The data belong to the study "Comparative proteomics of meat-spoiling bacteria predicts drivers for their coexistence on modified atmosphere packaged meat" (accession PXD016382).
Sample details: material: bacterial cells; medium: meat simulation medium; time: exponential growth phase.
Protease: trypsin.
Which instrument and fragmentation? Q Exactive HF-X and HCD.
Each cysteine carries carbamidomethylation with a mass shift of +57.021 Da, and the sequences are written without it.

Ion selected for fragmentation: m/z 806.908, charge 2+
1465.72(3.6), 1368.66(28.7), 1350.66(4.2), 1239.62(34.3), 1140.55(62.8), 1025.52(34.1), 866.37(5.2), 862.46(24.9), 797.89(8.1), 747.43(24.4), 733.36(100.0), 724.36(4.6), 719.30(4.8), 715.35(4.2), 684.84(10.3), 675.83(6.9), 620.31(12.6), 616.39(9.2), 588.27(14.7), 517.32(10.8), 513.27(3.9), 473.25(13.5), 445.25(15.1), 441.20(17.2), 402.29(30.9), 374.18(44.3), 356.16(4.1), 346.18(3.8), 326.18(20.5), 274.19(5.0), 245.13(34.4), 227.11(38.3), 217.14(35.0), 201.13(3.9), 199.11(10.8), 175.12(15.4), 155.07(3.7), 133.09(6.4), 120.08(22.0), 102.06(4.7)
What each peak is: 175.12: y(1) +R; 274.19: y(2) +V; 402.29: y(3) +K; 517.32: y(4) +D; 616.39: y(5) +V; 747.43: y(6) +M; 862.46: y(7) +D; 1025.52: y(8) +Y; 513.27: y(8)++; 1140.55: y(9) +D; 1239.62: y(10) +V; 620.31: y(10)++; 1368.66: y(11) +E; 684.84: y(11)++; 1465.72: y(12) +P; 733.36: y(12)++; 245.13: b(2) +FP; 374.18: b(3) +E; 473.25: b(4) +V; 588.27: b(5) +D; 866.37: b(7) +YD; 1350.66: y(11)-H2O; 675.83: y(11)-H2O++; 724.36: y(12)-H2O++; 356.16: b(3)-H2O; 217.14: a(2); 346.18: a(3); 445.25: a(4); 797.89: parent-H2O++; 199.11: int(PE-CO); 227.11: int(PE); 326.18: int(PEV); 441.20: int(PEVD); 719.30: int(PEVDYD); 102.06: immonium E; 120.08: immonium F
Potential peptides:
1. FPEVDYDMVDKVR | high
Mods: none
Elemental formula: C72H109N17O23S
Calculated mass: 1611.7603 Da
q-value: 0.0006
From protein: Large ribosomal subunit protein uL5 (rplE, A0A2R7ZU81)
Protein positions: 138-150
Neutral mass: 1611.801 Da